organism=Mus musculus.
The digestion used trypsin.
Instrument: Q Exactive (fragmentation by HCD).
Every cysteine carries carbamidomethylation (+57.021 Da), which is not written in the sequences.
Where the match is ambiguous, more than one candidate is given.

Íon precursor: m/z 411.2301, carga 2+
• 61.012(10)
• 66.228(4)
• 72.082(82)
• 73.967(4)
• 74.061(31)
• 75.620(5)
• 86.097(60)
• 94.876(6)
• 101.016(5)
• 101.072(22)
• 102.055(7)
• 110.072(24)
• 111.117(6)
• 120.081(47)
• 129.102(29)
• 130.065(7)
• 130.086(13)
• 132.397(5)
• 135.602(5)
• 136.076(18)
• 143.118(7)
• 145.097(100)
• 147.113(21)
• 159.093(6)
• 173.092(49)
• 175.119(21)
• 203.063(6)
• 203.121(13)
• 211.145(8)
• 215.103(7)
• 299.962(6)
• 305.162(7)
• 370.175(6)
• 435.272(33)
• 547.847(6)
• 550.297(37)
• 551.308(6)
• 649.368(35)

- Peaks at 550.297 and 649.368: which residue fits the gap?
  gap=99.071; residue=valine (V); residue mass=99.068

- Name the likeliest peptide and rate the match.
  TAVDLFR (confidence 0.95)

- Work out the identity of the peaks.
  72.082 -> immonium V, 74.061 -> a1, 86.097 -> immonium L/I, 120.081 -> immonium F, 145.097 -> a2, 173.092 -> b2, 175.119 -> y1, 215.103 -> int VD, 305.162 -> y2-NH3, 435.272 -> y3, 550.297 -> y4, 649.368 -> y5

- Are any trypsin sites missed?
  No, none.

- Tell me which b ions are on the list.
  b2.

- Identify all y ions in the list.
  y1, y3, y4 and y5.

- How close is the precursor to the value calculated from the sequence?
  The calculated m/z is 411.2294, so the error is +1.6 ppm.